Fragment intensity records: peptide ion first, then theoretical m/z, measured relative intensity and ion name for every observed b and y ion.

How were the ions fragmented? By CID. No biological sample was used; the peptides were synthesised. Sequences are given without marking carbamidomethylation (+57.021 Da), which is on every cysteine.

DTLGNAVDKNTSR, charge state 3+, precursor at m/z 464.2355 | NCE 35
```
587.812 / 100 = y11(2+)
531.270 / 77 = y10(2+)
217.082 / 11 = b2
502.760 / 3 = y9(2+)
330.166 / 3 = b3
303.172 / 2 = y5(2+)
477.242 / 1 = y4
565.278 / 1 = b11(2+)
262.151 / 1 = y2
363.199 / 1 = y3
410.220 / 1 = y7(2+)
514.754 / 1 = b10(2+)
387.187 / 1 = b4
457.733 / 1 = b9(2+)
501.230 / 1 = b5
572.267 / 1 = b6
720.363 / 1 = y6
175.119 / 1 = y1
671.336 / 1 = b7
786.363 / 1 = b8
605.337 / 1 = y5
914.458 / 1 = b9
182.103 / 1 = y3(2+)
1028.501 / 1 = b10
239.124 / 1 = y4(2+)
819.432 / 1 = y7
1004.512 / 1 = y9
```

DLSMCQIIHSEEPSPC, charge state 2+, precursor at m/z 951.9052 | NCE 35
```
1443.624 / 100 = b12
460.186 / 36 = y4
1627.709 / 31 = b14
276.101 / 17 = y2
1314.582 / 16 = b11
942.362 / 7 = y8
1055.446 / 6 = y9
589.229 / 5 = y5
848.364 / 4 = b7
1098.507 / 4 = b9
805.303 / 4 = y7
894.392 / 4 = y15(2+)
837.850 / 4 = y14(2+)
363.133 / 3 = y3
862.885 / 3 = b15(2+)
1168.530 / 3 = y10
1296.589 / 3 = y11
1540.677 / 2 = b13
1185.539 / 2 = b10
814.358 / 2 = b14(2+)
1456.620 / 2 = y12
961.448 / 2 = b8
770.842 / 2 = b13(2+)
794.334 / 1 = y13(2+)
735.280 / 1 = b6
722.316 / 1 = b12(2+)
718.271 / 1 = y6
607.221 / 1 = b5
728.813 / 1 = y12(2+)
648.798 / 1 = y11(2+)
316.150 / 1 = b3
1587.660 / 1 = y13
447.191 / 1 = b4
1674.692 / 1 = y14
593.273 / 1 = b10(2+)
528.227 / 1 = y9(2+)
1724.762 / 1 = b15
1787.776 / 1 = y15
```

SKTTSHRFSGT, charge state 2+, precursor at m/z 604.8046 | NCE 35
```
545.275 / 100 = b10(2+)
892.427 / 21 = y8
993.475 / 21 = y9
497.241 / 13 = y9(2+)
791.379 / 10 = y7
704.347 / 9 = y6
516.765 / 6 = b9(2+)
567.289 / 6 = y5
216.134 / 5 = b2
473.249 / 4 = b8(2+)
642.321 / 4 = b6
798.422 / 4 = b7
561.289 / 3 = y10(2+)
945.490 / 3 = b8
505.262 / 3 = b5
317.182 / 3 = b3
446.717 / 2 = y8(2+)
284.148 / 1 = y5(2+)
418.230 / 1 = b4
411.187 / 1 = y4
264.119 / 1 = y3
253.134 / 1 = b5(2+)
352.677 / 1 = y6(2+)
396.193 / 1 = y7(2+)
1089.544 / 1 = b10
177.087 / 1 = y2
1032.522 / 1 = b9
1121.570 / 1 = y10
```

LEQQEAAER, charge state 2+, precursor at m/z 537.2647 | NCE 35
```
831.396 / 100 = y7
416.201 / 77 = y7(2+)
703.337 / 59 = y6
446.236 / 48 = y4
575.278 / 44 = y5
243.134 / 35 = b2
375.199 / 33 = y3
304.162 / 23 = y2
371.193 / 19 = b3
480.723 / 18 = y8(2+)
499.251 / 16 = b4
628.294 / 15 = b5
899.411 / 14 = b8
175.119 / 10 = y1
699.331 / 10 = b6
770.368 / 6 = b7
960.438 / 4 = y8
352.172 / 3 = y6(2+)
288.143 / 2 = y5(2+)
```

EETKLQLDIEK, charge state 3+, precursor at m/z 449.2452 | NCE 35
```
544.322 / 100 = y9(2+)
429.750 / 92 = y7(2+)
617.350 / 91 = y5
493.798 / 69 = y8(2+)
504.266 / 54 = y4
309.179 / 26 = y5(2+)
600.311 / 21 = b10(2+)
373.208 / 17 = y6(2+)
389.239 / 15 = y3
535.790 / 8 = b9(2+)
601.319 / 6 = b5
147.113 / 5 = y1
276.155 / 5 = y2
252.637 / 5 = y4(2+)
195.123 / 4 = y3(2+)
608.843 / 4 = y10(2+)
488.235 / 4 = b4
421.735 / 4 = b7(2+)
365.193 / 4 = b6(2+)
745.409 / 3 = y6
479.248 / 3 = b8(2+)
729.378 / 2 = b6
259.092 / 2 = b2
301.163 / 1 = b5(2+)
360.140 / 1 = b3
858.493 / 1 = y7
1070.573 / 1 = b9
957.489 / 1 = b8
842.462 / 1 = b7
```

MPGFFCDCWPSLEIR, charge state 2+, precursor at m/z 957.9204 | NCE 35
```
714.414 / 100 = y6
892.400 / 76 = y14(2+)
1060.524 / 32 = y8
1335.582 / 30 = y10
1482.650 / 28 = y11
1201.426 / 23 = b9
855.316 / 21 = b7
1175.551 / 19 = y9
900.494 / 17 = y7
417.246 / 9 = y3
617.362 / 7 = y5
1015.347 / 7 = b8
1686.740 / 6 = y13
843.874 / 6 = y13(2+)
1627.638 / 5 = b13
1629.719 / 5 = y12
1498.595 / 4 = b12
288.203 / 4 = y2
1740.722 / 4 = b14
580.259 / 4 = b5
740.289 / 3 = b6
433.190 / 3 = b4
530.330 / 3 = y4
530.766 / 2 = y8(2+)
668.295 / 1 = y10(2+)
1298.479 / 1 = b10
1385.511 / 1 = b11
286.122 / 1 = b3
1783.793 / 1 = y14
450.751 / 1 = y7(2+)
588.279 / 1 = y9(2+)
```

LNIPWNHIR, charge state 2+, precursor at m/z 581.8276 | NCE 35
```
822.437 / 100 = y6
411.722 / 30 = y6(2+)
228.134 / 27 = b2
468.264 / 23 = y7(2+)
539.305 / 14 = y4
341.218 / 8 = b3
525.286 / 6 = y8(2+)
725.384 / 5 = y5
935.521 / 5 = y7
425.262 / 4 = y3
988.536 / 3 = b8
288.203 / 3 = y2
175.119 / 2 = y1
875.452 / 2 = b7
738.393 / 1 = b6
363.196 / 1 = y5(2+)
624.350 / 1 = b5
1049.564 / 1 = y8
494.772 / 1 = b8(2+)
438.230 / 1 = b7(2+)
438.271 / 1 = b4
270.156 / 1 = y4(2+)
```